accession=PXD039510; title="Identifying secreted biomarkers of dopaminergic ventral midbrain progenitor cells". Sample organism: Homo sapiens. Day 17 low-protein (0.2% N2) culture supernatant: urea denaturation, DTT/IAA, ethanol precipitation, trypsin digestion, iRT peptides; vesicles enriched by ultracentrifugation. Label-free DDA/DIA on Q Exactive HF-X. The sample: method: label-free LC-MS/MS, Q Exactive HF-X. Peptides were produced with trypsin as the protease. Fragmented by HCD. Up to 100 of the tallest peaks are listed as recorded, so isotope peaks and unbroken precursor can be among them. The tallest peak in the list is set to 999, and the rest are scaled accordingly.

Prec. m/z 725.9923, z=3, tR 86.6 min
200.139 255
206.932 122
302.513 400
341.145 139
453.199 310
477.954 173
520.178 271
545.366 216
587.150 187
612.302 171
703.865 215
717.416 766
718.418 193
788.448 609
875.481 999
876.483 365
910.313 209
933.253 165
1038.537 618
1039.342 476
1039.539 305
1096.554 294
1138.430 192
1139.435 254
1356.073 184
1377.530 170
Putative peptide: YC(cys)GSGPPEEVYSAGDSVLVK - 0.35
Precursor neutral mass: 2174.955 Da
Annotated peaks:
875.481  y9
717.416  y7
1038.537  y10
788.448  y8
1039.342  b9
876.483  y9 isotope
453.199  internal-PPEE
1039.539  y10 isotope
1139.435  b10 isotope
545.366  y5
910.313  b8
718.418  y7 isotope
1138.430  b10
587.150  b5